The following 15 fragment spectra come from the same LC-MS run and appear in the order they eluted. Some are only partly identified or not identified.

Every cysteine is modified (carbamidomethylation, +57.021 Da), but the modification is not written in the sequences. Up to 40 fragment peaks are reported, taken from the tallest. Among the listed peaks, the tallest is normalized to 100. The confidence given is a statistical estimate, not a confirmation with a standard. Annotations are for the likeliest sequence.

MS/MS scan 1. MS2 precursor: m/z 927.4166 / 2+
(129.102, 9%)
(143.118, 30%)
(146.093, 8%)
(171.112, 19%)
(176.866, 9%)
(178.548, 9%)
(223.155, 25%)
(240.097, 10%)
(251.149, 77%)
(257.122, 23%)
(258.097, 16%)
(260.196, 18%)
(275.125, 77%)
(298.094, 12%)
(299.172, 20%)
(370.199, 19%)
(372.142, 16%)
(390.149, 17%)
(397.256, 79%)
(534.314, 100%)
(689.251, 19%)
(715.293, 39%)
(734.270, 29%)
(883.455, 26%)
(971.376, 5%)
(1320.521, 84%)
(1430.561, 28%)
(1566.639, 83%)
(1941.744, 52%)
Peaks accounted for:
* 129.102 = y1-H2O+
* 143.118 = a2+
* 171.112 = b2+
* 260.196 = y2+
* 299.172 = b3+
* 390.149 = internal-HDH
* 397.256 = y3+
* 534.314 = y4+
* 883.455 = y7+
* 971.376 = b8+
* 1320.521 = b11+
Interpretation: AVQQCHCSPHDHHLK [fairly confident]
Calculated mass: 1852.8210 Da | Bonds covered: 6 of 14 | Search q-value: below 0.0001 | Protein's organism: Schistosoma mansoni

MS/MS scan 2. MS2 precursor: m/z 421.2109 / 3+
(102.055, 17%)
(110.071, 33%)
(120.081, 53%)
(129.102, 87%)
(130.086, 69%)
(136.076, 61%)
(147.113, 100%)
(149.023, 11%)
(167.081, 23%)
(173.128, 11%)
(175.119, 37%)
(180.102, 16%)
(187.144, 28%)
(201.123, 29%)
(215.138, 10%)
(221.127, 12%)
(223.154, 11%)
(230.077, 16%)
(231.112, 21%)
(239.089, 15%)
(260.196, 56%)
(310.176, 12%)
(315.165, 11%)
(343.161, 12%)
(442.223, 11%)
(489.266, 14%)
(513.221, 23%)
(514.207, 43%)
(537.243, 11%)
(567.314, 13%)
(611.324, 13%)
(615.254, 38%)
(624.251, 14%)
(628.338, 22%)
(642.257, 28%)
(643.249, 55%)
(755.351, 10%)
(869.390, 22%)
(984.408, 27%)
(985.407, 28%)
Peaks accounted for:
* 102.055 = imm. E
* 129.102 = y1-H2O+
* 130.086 = y1-NH3+
* 147.113 = y1+
* 230.077 = internal-ND
* 260.196 = y2+
* 343.161 = internal-LND
* 489.266 = y4+
* 513.221 = b4-H2O+
* 514.207 = b4-NH3+
* 642.257 = b5-H2O+
* 643.249 = b5-NH3+
* 755.351 = b6-H2O+
* 869.390 = b7-H2O+
* 984.408 = b8-H2O+
* 985.407 = b8-NH3+
Interpretation: QMRDELNDIK [fairly confident]
Calculated mass: 1260.6132 Da | Bonds covered: 3 of 9 | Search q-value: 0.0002 | Protein's organism: Schistosoma mansoni

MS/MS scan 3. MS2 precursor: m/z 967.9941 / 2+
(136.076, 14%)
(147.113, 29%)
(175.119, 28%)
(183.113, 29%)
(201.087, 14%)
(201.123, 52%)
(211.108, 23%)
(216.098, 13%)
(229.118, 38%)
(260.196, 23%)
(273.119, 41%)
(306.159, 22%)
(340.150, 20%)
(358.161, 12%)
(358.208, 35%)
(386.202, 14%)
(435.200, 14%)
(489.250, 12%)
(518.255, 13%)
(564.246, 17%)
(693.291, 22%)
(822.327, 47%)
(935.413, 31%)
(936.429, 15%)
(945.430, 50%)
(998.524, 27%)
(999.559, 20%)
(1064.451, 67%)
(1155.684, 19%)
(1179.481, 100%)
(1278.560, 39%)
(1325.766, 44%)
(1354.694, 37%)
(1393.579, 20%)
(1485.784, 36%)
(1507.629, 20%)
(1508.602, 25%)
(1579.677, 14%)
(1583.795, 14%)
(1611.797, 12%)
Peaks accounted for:
* 147.113 = y1+
* 216.098 = b3+
* 260.196 = y2+
* 273.119 = b4+
* 358.208 = a5+
* 386.202 = b5+
* 1155.684 = y10+
* 1325.766 = y12-CH4SO+
* 1485.784 = y13-CH4SO+
* 1611.797 = b16-CH4SO+
Interpretation: SGAGICSM[+15.9949]GVMRPELIIK [fairly confident]
Calculated mass: 1933.9788 Da | Bonds covered: 6 of 17 | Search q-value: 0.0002 | Protein's organism: Schistosoma mansoni
Likely co-fragmented peptide: EVEANDVDEIEEEEMR, 2+, precursor 968.41. Ions: y1+ 175.119, b2+ 229.118, y2+ 306.159, b3+ 358.161, y3+ 435.200, y4+ 564.246, y5+ 693.291, y6+ 822.327, y7+ 935.413, y8+ 1064.451, y9+ 1179.481, y11+ 1393.579, y12+ 1507.629

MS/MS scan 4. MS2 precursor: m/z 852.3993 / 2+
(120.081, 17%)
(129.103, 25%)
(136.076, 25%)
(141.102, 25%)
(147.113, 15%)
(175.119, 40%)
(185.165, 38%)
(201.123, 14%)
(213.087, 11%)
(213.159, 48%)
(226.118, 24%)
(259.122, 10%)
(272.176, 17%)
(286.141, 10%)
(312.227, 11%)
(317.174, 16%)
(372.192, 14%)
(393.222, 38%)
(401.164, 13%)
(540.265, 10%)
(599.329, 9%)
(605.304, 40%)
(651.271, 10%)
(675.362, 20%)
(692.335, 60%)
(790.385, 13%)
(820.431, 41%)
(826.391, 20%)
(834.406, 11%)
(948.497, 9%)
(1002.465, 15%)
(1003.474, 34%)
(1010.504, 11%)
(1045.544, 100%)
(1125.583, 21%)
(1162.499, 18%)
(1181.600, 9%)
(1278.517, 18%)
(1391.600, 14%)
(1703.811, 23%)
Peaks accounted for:
* 120.081 = imm. F
* 175.119 = y1+
* 286.141 = internal-LGD
* 372.192 = b3+
* 393.222 = y3+
* 401.164 = internal-LGDD
* 605.304 = y5+
* 692.335 = y6+
* 820.431 = y7+
* 948.497 = y8+
* 1045.544 = y9+
* 1703.811 = precursor+
Interpretation: [-17.0265]-QFLGDDPQKSPDFAR [fairly confident]
Calculated mass: 1702.7951 Da | Bonds covered: 8 of 14 | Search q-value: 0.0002 | Protein's organism: Schistosoma mansoni

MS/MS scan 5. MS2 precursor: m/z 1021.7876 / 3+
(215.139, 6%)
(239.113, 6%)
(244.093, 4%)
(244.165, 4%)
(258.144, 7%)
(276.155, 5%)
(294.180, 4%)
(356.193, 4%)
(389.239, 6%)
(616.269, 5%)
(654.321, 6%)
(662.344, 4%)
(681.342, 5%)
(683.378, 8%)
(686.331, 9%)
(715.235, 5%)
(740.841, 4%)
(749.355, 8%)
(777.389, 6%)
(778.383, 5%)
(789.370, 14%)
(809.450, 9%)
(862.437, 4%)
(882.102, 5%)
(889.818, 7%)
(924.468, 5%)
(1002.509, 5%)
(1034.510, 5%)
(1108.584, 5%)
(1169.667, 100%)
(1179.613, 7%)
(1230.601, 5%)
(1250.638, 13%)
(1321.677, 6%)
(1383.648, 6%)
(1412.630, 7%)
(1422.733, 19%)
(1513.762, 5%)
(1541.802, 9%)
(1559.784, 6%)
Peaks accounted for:
* 258.144 = y2-H2O+
* 276.155 = y2+
* 389.239 = y3+
* 681.342 = y5+
* 809.450 = y6+
* 924.468 = y7+
* 1108.584 = y9+
* 1179.613 = y10+
* 1250.638 = y11+
* 1321.677 = y12+
* 1422.733 = y13+
* 1541.802 = y14-H2O+
* 1559.784 = y14+
Interpretation: NADM[+15.9949]HEDM[+15.9949]QETAVHTAAAALDKYEIEK [fairly confident]
Calculated mass: 3062.3597 Da | Bonds covered: 11 of 26 | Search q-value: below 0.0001 | Protein's organism: Schistosoma mansoni

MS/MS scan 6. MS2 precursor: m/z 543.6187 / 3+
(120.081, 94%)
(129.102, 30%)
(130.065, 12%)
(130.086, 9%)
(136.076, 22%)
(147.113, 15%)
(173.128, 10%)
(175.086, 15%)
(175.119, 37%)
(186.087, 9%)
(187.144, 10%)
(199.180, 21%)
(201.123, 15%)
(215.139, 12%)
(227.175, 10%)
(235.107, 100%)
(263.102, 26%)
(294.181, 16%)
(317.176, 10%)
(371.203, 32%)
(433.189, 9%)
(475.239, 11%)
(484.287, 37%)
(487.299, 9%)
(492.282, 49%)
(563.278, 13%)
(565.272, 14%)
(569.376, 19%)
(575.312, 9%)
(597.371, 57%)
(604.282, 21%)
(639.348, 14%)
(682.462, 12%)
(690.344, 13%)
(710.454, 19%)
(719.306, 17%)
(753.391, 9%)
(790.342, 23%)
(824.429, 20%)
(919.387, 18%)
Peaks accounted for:
* 175.119 = y1+
* 199.180 = internal-LL-CO
* 227.175 = internal-LL
* 371.203 = b3+
* 475.239 = y3+
* 484.287 = b4+
* 569.376 = a5+
* 597.371 = b5+
* 604.282 = y4+
* 682.462 = a6+
* 710.454 = b6+
* 719.306 = y5+
* 790.342 = y6+
* 919.387 = y7+
Interpretation: RVDLLLEADENWR [confident]
Calculated mass: 1627.8318 Da | Bonds covered: 9 of 12 | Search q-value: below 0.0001 | Protein's organism: Schistosoma mansoni
Likely co-fragmented peptide: DFANFPTFK, 2+, precursor 543.77. Ions: y1+ 147.113, b2+ 263.102, y2+ 294.181, y4+ 492.282, y5+ 639.348, y6+ 753.391, y7+ 824.429

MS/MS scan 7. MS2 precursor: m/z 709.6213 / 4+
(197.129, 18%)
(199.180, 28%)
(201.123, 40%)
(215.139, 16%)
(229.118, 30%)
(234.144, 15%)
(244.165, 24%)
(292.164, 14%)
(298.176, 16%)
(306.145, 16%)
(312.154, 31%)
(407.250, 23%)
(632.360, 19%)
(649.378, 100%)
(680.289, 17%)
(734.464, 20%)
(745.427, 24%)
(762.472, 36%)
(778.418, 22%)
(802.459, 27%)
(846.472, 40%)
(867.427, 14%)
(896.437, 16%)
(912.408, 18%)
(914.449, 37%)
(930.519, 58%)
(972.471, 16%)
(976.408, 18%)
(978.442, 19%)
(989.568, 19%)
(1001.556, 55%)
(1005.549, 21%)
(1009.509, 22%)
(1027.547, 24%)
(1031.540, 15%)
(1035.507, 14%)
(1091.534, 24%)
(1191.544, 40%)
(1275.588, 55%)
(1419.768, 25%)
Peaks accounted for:
* 234.144 = y2+
* 312.154 = internal-PVD
* 407.250 = b3+
* 649.378 = b5+
* 1275.588 = y11+
Interpretation: RLHLEIPVDPVYKPEDLCVNVDSK [tentative]

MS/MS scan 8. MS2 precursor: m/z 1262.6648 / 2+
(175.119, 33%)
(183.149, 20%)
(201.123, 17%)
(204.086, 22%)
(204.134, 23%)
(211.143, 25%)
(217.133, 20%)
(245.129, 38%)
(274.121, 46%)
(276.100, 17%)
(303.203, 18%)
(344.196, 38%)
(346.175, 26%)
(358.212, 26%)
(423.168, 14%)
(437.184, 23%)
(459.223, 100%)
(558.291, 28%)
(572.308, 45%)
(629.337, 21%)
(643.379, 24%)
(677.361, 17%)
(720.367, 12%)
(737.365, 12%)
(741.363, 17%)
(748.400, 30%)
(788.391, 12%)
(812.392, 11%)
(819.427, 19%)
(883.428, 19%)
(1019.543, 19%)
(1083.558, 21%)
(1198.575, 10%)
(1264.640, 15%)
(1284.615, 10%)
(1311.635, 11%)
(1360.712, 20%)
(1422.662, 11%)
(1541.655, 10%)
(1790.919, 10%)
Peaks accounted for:
* 183.149 = a2+
* 204.134 = y2+
* 211.143 = b2+
* 276.100 = internal-AGM[+15.9949]
* 303.203 = y3+
* 344.196 = internal-PFV
* 358.212 = b3+
* 459.223 = internal-PFVD
* 558.291 = internal-PFVDV
* 572.308 = b5+
* 677.361 = y7-CH4SO+
* 741.363 = y7+
* 748.400 = y8-CH4SO+
* 812.392 = y8+
* 883.428 = y9+
* 1083.558 = y11+
Interpretation: LPFVDVATGSLGQGVSIAAGM[+15.9949]AYVGK [fairly confident]
Calculated mass: 2523.3043 Da | Bonds covered: 9 of 25 | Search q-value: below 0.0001

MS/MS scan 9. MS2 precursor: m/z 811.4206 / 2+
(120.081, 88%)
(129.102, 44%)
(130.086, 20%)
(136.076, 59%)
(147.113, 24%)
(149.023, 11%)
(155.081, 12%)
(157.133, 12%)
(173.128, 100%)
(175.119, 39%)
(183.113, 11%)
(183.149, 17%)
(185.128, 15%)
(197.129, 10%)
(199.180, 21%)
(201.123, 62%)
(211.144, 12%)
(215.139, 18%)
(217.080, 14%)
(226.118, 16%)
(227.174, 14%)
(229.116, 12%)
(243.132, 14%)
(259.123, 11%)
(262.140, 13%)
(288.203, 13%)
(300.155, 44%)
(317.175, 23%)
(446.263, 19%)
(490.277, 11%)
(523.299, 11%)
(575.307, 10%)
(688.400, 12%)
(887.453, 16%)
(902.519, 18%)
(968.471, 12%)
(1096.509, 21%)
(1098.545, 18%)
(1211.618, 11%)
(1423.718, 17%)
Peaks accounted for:
* 136.076 = imm. Y
* 157.133 = a2+
* 175.119 = y1+
* 185.128 = b2+
* 300.155 = b3+
* 1096.509 = y9+
Interpretation: LADLIEMNAEYIAR [fairly confident]
Calculated mass: 1620.8181 Da | Bonds covered: 4 of 13 | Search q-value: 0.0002

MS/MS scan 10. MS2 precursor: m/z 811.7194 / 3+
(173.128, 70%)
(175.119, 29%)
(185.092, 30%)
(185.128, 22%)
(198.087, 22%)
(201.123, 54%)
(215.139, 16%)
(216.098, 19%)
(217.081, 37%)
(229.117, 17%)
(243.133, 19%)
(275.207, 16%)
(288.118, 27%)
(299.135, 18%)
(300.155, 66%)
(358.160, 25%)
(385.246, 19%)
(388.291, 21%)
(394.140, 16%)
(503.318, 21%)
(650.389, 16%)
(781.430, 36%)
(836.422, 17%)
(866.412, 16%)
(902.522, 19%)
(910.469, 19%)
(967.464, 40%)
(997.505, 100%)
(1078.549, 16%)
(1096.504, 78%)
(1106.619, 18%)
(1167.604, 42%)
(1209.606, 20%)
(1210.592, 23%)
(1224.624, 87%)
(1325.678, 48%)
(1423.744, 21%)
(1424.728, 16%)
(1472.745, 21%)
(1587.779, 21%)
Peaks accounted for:
* 173.128 = internal-IS-CO
* 185.128 = internal-AL
* 198.087 = b3-H2O+
* 201.123 = internal-IS
* 215.139 = internal-LE-CO
* 216.098 = b3+
* 217.081 = internal-SE
* 229.117 = internal-DL
* 243.133 = internal-LE
* 275.207 = y2+
* 288.118 = internal-SEA
* 299.135 = b4-H2O+
* 358.160 = internal-LED
* 388.291 = y3+
* 394.140 = internal-MFD
* 503.318 = y4+
* 650.389 = y5+
* 781.430 = y6+
* 910.469 = y7+
* 997.505 = y8+
* 1167.604 = y10+
* 1224.624 = y11+
* 1325.678 = y12+
* 1472.745 = y13+
* 1587.779 = y14+
Interpretation: GGTTSEALEDFTGGISEMFDLKK [confident]
Calculated mass: 2432.1417 Da | Bonds covered: 13 of 22 | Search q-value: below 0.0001

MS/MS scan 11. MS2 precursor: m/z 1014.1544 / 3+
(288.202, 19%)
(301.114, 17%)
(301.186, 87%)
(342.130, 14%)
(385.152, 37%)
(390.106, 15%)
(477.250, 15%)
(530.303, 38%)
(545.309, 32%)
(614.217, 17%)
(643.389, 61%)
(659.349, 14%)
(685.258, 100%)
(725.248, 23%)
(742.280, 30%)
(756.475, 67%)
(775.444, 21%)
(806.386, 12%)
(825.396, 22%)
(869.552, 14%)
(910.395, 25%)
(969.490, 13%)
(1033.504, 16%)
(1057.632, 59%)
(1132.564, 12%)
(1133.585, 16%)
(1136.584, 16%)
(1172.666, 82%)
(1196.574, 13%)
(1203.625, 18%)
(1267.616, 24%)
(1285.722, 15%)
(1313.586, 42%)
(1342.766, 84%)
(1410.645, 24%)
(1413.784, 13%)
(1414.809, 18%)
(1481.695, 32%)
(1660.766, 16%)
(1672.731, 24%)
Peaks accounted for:
* 301.186 = y3+
* 545.309 = y5+
* 659.349 = y6+
* 775.444 = b7+
* 806.386 = y7+
* 1033.504 = y9+
* 1196.574 = y10+
* 1267.616 = y11+
* 1410.645 = b24-NH3++
* 1660.766 = b14+
Interpretation: GIKPEHIITMM[+15.9949]YDDIAYNLM[+15.9949]NPFPGK [tentative]; alternatively GIKPEHIITM[+15.9949]MYDDIAYNLM[+15.9949]NPFPGK [tentative]
These differ only in where the modification sits.

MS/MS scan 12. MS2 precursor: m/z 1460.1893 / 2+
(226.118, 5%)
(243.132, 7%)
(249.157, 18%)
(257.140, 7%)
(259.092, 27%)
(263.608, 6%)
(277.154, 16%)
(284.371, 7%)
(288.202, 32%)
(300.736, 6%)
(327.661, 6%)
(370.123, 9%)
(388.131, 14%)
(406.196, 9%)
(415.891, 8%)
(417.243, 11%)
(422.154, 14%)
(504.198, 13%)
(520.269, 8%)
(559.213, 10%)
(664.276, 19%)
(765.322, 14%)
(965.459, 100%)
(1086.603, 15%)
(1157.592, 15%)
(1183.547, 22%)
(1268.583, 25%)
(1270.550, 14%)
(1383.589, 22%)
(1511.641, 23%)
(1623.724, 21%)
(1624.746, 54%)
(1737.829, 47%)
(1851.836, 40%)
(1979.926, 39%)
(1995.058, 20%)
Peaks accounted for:
* 243.132 = internal-LE
* 249.157 = a2+
* 259.092 = internal-EE
* 277.154 = b2+
* 288.202 = y2+
* 370.123 = internal-EEE-H2O
* 388.131 = internal-EEE
* 406.196 = b3+
* 417.243 = y3+
* 422.154 = internal-EEY
* 664.276 = b5+
* 965.459 = y8+
* 1183.547 = b9+
* 1623.724 = y14+
* 1851.836 = y16+
* 1979.926 = y17+
Interpretation: YLEEEYIKDLLQNMGDNFSAEEIR [fairly confident]
Calculated mass: 2918.3644 Da | Bonds covered: 10 of 23 | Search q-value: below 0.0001 | Protein's organism: Schistosoma mansoni

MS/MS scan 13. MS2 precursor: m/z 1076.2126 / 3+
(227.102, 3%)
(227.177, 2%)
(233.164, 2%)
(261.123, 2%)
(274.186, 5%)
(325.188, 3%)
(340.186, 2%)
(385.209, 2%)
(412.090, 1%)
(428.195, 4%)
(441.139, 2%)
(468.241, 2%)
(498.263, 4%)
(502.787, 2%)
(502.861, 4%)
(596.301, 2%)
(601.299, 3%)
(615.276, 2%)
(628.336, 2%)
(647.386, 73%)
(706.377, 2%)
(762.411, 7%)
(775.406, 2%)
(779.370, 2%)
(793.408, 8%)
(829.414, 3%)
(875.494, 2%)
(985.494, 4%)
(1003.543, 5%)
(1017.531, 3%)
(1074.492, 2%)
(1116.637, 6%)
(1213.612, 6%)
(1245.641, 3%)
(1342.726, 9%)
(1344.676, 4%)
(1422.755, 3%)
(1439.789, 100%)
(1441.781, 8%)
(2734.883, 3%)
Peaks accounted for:
* 227.102 = internal-PE
* 261.123 = internal-PY
* 274.186 = y2+
* 325.188 = internal-PNL
* 340.186 = internal-PEI
* 385.209 = b4+
* 428.195 = internal-PAMQ
* 468.241 = internal-PEIQ
* 596.301 = b6+
* 601.299 = internal-PNLEF
* 647.386 = y5+
* 762.411 = y6+
* 875.494 = y7+
* 985.494 = b9+
* 1003.543 = y8+
* 1116.637 = y9+
* 1213.612 = b11+
* 1342.726 = y11+
* 1422.755 = y12-NH3+
* 1439.789 = y12+
Interpretation: LVGDPNLEFVEM[+15.9949]PAMQPPEIQIDPYLVR [tentative]; alternatively LVGDPNLEFVEMPAM[+15.9949]QPPEIQIDPYLVR [tentative]
These differ only in where the modification sits.
Protein's organism: Schistosoma mansoni

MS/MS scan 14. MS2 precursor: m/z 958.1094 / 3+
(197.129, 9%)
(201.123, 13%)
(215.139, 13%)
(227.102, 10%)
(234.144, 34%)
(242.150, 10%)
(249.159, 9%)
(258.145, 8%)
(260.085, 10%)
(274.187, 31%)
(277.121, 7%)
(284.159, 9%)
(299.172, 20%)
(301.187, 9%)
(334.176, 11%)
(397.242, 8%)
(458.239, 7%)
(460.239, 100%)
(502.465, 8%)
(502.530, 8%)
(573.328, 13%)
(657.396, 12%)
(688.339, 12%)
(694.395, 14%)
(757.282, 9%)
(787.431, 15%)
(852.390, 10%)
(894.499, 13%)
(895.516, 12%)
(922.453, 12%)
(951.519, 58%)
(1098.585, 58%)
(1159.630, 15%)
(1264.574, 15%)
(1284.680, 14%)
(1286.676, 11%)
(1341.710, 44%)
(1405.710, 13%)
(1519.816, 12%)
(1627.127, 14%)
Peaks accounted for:
* 234.144 = y2+
* 260.085 = internal-SGD
* 299.172 = b3+
* 460.239 = y4+
* 573.328 = y5+
* 922.453 = y8+
Interpretation: NALTDLIQGYSGDMENDIFSDLPESK [tentative]

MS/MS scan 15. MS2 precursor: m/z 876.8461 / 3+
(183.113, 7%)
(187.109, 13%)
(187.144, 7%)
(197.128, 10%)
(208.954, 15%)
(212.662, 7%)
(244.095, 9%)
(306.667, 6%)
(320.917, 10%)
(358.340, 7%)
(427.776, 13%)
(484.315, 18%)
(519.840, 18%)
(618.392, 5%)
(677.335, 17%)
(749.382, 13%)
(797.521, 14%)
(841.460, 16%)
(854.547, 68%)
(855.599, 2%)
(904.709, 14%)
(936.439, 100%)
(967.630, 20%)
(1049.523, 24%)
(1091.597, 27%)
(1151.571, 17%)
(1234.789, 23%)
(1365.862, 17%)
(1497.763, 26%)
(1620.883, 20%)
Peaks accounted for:
* 427.776 = b8++
* 484.315 = b9++
* 519.840 = b10++
* 618.392 = b12-NH3++
* 677.335 = y5+
* 797.521 = b7+
* 854.547 = b8+
* 936.439 = y8+
* 967.630 = b9+
* 1049.523 = y9+
* 1234.789 = b12-H2O+
* 1365.862 = b13+
Interpretation: RLSTILLGLAITLITIGMATSQWR [fairly confident]
Calculated mass: 2627.5197 Da | Bonds covered: 8 of 23 | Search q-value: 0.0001 | Protein's organism: Schistosoma mansoni

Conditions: Sample organism: Schistosoma mansoni. Conditions of this sample: material: male posterior third (back end); time: adult, 45 days after mouse infection; sex: male. The sample was digested using trypsin.